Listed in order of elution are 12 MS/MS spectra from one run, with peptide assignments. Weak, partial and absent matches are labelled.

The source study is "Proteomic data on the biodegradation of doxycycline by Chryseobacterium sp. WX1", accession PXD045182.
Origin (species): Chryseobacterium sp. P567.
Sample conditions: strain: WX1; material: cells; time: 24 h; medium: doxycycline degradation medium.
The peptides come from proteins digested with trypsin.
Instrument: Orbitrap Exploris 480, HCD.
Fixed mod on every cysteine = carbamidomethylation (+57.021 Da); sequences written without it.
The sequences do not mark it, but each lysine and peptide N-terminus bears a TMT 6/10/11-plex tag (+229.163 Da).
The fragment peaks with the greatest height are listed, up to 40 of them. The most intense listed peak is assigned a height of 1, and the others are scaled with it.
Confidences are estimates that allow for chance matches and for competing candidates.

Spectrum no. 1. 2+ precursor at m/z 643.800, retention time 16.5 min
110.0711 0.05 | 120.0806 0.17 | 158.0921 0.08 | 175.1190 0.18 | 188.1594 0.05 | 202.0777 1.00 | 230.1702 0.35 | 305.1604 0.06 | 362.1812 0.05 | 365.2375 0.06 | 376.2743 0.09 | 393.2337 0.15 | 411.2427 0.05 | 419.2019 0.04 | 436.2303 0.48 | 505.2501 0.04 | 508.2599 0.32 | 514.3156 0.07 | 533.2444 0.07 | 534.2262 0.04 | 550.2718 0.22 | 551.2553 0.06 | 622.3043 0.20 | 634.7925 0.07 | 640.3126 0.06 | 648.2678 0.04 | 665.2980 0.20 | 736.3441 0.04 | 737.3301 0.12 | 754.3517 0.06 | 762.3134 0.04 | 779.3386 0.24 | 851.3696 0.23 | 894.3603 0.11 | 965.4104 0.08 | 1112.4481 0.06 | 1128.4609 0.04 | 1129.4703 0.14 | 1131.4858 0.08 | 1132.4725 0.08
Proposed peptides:
- YN(deam)NNN(deam)GGFR | 0.95
Peaks accounted for: 175.1190 is y1, 436.2303 is y4, 551.2553 is y5, 665.2980 is y6, 779.3386 is y7, 894.3603 is y8, 393.2337 is b1, 508.2599 is b2, 622.3043 is b3, 736.3441 is b4, 851.3696 is b5, 965.4104 is b7, 158.0921 is y1-NH3, 305.1604 is y2-NH3, 362.1812 is y3-NH3, 419.2019 is y4-NH3, 534.2262 is y5-NH3, 648.2678 is y6-NH3, 762.3134 is y7-NH3, 365.2375 is a1, 634.7925 is parent-H2O²⁺, 120.0806 is immonium F, 230.1702 is intact tag

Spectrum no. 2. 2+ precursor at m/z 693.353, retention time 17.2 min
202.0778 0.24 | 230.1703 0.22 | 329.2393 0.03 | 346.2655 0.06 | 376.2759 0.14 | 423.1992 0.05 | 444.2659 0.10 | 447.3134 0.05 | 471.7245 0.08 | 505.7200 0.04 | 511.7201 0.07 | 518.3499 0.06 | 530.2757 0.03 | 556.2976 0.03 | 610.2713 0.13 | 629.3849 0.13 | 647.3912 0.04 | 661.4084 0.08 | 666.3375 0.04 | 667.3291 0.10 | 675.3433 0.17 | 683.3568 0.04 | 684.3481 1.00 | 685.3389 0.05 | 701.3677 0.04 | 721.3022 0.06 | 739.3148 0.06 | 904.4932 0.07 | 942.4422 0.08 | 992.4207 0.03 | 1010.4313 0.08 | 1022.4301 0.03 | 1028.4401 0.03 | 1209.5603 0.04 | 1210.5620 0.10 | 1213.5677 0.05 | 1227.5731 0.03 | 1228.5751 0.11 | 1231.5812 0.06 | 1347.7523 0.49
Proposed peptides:
- VDGAEEAAK plus a calcium ion in place of two protons (+37.947 Da), site not determined | 0.90
Peaks accounted for: 376.2759 is y1, 447.3134 is y2, 518.3499 is y3, 647.3912 is y4, 942.4422 is y7, 471.7245 is y7²⁺, 329.2393 is b1, 444.2659 is b2, 739.3148 is b5, 1010.4313 is b8, 629.3849 is y4-H2O, 721.3022 is b5-H2O, 992.4207 is b8-H2O, 684.3481 is parent-H2O²⁺, 230.1703 is intact tag

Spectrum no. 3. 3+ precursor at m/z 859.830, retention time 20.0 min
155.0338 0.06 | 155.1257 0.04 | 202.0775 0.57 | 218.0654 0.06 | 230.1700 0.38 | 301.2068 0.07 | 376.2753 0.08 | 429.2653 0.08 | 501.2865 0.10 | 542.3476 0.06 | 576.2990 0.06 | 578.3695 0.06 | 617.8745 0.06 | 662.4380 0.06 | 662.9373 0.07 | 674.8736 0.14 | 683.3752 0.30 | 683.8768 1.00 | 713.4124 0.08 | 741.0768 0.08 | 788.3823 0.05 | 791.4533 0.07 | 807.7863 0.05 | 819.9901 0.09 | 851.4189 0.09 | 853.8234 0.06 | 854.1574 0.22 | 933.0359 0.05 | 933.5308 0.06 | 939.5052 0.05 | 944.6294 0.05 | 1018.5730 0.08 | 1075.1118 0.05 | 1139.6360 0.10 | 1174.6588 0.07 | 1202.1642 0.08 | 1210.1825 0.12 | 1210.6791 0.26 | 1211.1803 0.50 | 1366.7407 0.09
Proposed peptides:
- AQIGNPEGEEKPNKK with a sodium ion in place of a proton (+21.982 Da) (unlocalised) | 0.90
Peaks accounted for: 376.2753 is y1, 944.6294 is y4, 819.9901 is y8²⁺, 933.0359 is y10²⁺, 1018.5730 is y12²⁺, 1075.1118 is y13²⁺, 301.2068 is b1, 429.2653 is b2, 542.3476 is b3, 713.4124 is b5, 939.5052 is b7, 853.8234 is parent-H2O³⁺, 854.1574 is parent-NH3³⁺, 230.1700 is intact tag, 933.5308 is y10²⁺ iso1

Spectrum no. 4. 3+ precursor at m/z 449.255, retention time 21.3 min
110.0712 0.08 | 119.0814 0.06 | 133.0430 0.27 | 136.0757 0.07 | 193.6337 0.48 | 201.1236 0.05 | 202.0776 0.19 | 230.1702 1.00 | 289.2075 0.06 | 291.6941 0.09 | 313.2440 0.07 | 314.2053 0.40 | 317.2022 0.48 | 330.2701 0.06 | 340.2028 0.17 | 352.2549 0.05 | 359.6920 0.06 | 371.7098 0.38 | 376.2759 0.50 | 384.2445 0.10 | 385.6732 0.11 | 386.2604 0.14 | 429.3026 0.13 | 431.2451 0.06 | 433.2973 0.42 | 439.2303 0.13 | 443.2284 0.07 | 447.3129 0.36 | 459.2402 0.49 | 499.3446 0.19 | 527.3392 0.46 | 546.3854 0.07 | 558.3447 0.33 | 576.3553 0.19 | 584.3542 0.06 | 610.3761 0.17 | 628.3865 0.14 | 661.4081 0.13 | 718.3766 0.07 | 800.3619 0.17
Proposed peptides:
- SPLTCE(-h2o)AK | 0.75
- SPLT(-h2o)CEAK | 0.15
The doubt is over which residue is modified.
Peaks accounted for under the best match: 376.2759 is y1, 447.3129 is y2, 558.3447 is y3, 718.3766 is y4, 359.6920 is y4²⁺, 317.2022 is b1, 527.3392 is b3, 628.3865 is b4, 429.3026 is y2-H2O, 610.3761 is b4-H2O, 289.2075 is a1, 386.2604 is a2, 499.3446 is a3, 133.0430 is immonium C(cam), 230.1702 is intact tag

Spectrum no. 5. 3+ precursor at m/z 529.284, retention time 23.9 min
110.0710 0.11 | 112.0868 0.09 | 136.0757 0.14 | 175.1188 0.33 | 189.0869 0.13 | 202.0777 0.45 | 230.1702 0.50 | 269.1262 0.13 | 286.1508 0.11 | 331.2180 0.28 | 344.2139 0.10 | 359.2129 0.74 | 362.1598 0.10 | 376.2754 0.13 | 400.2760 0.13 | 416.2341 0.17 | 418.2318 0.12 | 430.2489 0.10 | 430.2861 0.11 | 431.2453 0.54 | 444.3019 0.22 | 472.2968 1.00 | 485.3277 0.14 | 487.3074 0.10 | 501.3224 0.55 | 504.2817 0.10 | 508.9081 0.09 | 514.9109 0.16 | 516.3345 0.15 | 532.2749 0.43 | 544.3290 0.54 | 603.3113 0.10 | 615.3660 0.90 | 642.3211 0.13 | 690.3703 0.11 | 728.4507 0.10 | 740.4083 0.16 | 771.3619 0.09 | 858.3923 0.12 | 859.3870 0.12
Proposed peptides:
- NSLALSEE(-h2o)EVQR | 0.25
- NSIALSEE(-h2o)EVQR | 0.25
- NSLALSEEE(-h2o)VQR | 0.25
- NSLALS(-h2o)EEEVQR | 0.05
Peaks accounted for under the best match: 175.1188 is y1, 642.3211 is y5, 771.3619 is y6, 858.3923 is y7, 344.2139 is b1, 431.2453 is b2, 544.3290 is b3, 615.3660 is b4, 728.4507 is b5, 286.1508 is y2-NH3, 516.3345 is a3, 112.0868 is immonium R-NH3, 230.1702 is intact tag

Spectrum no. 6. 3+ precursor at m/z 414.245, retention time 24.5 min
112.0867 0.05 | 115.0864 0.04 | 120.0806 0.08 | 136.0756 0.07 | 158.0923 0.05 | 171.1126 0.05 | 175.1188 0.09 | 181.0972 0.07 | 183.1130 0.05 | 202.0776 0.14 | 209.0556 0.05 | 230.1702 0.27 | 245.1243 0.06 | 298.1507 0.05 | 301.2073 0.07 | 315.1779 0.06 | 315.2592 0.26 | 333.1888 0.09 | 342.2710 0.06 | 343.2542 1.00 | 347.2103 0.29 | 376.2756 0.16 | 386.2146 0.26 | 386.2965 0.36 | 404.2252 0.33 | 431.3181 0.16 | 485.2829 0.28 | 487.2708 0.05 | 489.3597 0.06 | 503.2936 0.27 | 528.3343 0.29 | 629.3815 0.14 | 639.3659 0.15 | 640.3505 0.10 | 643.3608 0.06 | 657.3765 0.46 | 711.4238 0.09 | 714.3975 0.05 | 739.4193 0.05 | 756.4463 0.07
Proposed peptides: unassigned

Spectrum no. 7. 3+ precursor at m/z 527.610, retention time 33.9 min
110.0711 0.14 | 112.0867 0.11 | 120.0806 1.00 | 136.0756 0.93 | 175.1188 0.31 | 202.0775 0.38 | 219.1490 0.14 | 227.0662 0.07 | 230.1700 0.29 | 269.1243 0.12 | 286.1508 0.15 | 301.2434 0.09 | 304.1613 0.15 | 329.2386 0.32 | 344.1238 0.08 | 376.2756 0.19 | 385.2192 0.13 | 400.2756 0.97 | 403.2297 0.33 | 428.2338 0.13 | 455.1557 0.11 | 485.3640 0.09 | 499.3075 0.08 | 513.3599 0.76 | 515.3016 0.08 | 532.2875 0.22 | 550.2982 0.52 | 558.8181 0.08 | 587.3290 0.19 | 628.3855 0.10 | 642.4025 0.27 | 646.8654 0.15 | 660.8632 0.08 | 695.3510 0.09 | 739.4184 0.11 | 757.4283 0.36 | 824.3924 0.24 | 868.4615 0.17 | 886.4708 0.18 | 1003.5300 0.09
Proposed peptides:
- VALEDEYFVE(-h2o)R | 0.85
Peaks accounted for: 175.1188 is y1, 286.1508 is y2, 385.2192 is y3, 532.2875 is y4, 695.3510 is y5, 824.3924 is y6, 329.2386 is b1, 400.2756 is b2, 513.3599 is b3, 642.4025 is b4, 757.4283 is b5, 886.4708 is b6, 269.1243 is y2-NH3, 739.4184 is b5-H2O, 868.4615 is b6-H2O, 301.2434 is a1, 485.3640 is a3, 112.0867 is immonium R-NH3, 120.0806 is immonium F, 136.0756 is immonium Y, 230.1700 is intact tag

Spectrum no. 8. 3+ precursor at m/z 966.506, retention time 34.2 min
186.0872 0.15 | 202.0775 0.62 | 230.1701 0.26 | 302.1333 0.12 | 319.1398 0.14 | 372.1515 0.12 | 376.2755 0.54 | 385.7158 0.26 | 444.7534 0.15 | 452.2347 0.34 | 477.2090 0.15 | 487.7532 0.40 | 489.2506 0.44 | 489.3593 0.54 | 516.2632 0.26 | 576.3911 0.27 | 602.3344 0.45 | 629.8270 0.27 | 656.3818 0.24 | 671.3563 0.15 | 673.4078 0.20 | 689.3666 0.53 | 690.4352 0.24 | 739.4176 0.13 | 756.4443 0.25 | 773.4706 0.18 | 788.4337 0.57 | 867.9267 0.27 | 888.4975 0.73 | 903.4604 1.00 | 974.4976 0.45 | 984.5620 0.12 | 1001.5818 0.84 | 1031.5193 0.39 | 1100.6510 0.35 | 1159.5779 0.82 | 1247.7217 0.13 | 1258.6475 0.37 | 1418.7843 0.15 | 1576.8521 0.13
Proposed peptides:
- SGDISVDAGQVAAGN(deam)FIIDM(ox)NSIK | 0.60
- SGDISVDAGQVAAGNFIIDM(ox)NSIK with an M+1 precursor | 0.25
Deamidation and a 13C precursor both add about 1 Da.
Peaks accounted for under the best match: 376.2755 is y1, 489.3593 is y2, 576.3911 is y3, 690.4352 is y4, 489.2506 is b3, 602.3344 is b4, 689.3666 is b5, 788.4337 is b6, 903.4604 is b7, 974.4976 is b8, 1031.5193 is b9, 1159.5779 is b10, 1258.6475 is b11, 673.4078 is y4-NH3, 773.4706 is y5-CH4SO, 888.4975 is y6-CH4SO, 1001.5818 is y7-CH4SO, 671.3563 is b5-H2O, 186.0872 is int. GQ, 302.1333 is int. SVD, 372.1515 is int. DAGQ, 230.1701 is intact tag

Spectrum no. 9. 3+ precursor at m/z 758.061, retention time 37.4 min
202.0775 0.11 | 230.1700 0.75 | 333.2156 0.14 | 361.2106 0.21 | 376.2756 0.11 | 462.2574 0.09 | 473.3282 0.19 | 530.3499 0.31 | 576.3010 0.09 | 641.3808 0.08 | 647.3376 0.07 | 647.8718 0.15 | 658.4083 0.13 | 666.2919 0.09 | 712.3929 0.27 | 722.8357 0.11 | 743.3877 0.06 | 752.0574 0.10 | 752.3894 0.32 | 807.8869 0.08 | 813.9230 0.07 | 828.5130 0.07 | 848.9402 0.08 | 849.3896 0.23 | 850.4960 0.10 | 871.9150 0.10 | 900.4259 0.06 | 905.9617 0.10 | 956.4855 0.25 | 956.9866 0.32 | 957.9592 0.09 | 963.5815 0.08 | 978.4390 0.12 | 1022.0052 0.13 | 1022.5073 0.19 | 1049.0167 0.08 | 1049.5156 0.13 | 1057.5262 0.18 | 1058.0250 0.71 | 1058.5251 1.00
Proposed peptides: no reliable match

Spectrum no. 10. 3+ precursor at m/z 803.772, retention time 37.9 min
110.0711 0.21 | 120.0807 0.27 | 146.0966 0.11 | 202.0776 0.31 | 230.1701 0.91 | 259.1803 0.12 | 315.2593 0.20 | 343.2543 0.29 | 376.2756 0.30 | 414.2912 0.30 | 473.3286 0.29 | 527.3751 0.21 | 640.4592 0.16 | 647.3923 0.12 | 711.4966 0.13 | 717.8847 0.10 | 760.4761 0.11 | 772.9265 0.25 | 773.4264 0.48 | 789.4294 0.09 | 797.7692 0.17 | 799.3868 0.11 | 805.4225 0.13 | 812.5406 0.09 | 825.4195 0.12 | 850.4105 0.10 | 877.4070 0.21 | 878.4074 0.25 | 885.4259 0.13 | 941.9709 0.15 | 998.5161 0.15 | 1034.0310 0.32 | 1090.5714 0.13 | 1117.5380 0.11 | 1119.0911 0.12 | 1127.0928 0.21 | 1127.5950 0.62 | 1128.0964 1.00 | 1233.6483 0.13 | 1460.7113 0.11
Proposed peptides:
- IAILATHGFEESELSSPK plus a sodium ion in place of a proton (+21.982 Da), site not determined | 0.90
Peaks accounted for: 376.2756 is y1, 473.3286 is y2, 647.3923 is y4, 760.4761 is y5, 1460.7113 is y11, 799.3868 is y12²⁺, 885.4259 is y14²⁺, 941.9709 is y15²⁺, 1034.0310 is y17²⁺, 343.2543 is b1, 414.2912 is b2, 527.3751 is b3, 640.4592 is b4, 711.4966 is b5, 812.5406 is b6, 825.4195 is b13²⁺, 315.2593 is a1, 797.7692 is parent-H2O³⁺, 110.0711 is immonium H, 120.0807 is immonium F, 230.1701 is intact tag

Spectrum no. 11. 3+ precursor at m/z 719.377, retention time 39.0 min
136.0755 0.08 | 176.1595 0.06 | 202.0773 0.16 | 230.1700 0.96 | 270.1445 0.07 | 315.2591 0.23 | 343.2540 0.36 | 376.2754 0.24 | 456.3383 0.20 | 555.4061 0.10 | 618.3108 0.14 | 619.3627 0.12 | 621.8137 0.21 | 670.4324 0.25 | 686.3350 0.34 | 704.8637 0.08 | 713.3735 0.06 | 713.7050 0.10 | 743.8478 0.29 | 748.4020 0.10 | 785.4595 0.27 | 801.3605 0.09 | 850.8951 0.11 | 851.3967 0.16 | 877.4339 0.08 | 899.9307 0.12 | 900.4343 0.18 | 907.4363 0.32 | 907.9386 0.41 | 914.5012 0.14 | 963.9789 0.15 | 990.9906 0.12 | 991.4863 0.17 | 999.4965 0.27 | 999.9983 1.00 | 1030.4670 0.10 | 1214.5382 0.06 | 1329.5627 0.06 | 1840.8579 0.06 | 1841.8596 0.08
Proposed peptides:
- ILVDDELVMEENEK, carrying a sodium ion in place of a proton (+21.982 Da) at an undetermined site | 0.90
Peaks accounted for: 376.2754 is y1, 619.3627 is y3, 748.4020 is y4, 1030.4670 is y6, 621.8137 is y8²⁺, 686.3350 is y9²⁺, 743.8478 is y10²⁺, 801.3605 is y11²⁺, 850.8951 is y12²⁺, 907.4363 is y13²⁺, 343.2540 is b1, 456.3383 is b2, 555.4061 is b3, 670.4324 is b4, 785.4595 is b5, 914.5012 is b6, 315.2591 is a1, 713.3735 is parent-H2O³⁺, 713.7050 is parent-NH3³⁺, 230.1700 is intact tag, 851.3967 is y12²⁺ iso1, 907.9386 is y13²⁺ iso1

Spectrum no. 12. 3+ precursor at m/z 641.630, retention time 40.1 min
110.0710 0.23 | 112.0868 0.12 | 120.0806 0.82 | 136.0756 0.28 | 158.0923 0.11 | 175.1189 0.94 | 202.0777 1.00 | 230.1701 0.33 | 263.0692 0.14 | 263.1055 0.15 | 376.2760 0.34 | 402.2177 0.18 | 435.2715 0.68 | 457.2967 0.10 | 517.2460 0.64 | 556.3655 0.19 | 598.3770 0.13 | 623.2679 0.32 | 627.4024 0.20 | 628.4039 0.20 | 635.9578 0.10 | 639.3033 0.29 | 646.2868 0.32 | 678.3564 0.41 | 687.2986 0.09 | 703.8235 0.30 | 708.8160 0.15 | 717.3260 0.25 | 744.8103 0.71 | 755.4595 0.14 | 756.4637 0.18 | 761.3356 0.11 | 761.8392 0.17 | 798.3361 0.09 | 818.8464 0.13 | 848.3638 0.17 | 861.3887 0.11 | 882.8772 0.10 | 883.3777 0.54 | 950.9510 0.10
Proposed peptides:
- GDDEAMFIDQDFLR with a sodium ion in place of a proton (+21.982 Da); the site is not settled | 0.90
Peaks accounted for: 175.1189 is y1, 435.2715 is y3, 678.3564 is y5, 639.3033 is y10²⁺, 703.8235 is y11²⁺, 761.3356 is y12²⁺, 818.8464 is y13²⁺, 402.2177 is b2, 517.2460 is b3, 646.2868 is b4, 717.3260 is b5, 848.3638 is b6, 158.0923 is y1-NH3, 798.3361 is y6-NH3, 635.9578 is parent-NH3³⁺, 112.0868 is immonium R-NH3, 120.0806 is immonium F, 230.1701 is intact tag, 761.8392 is y12²⁺ iso1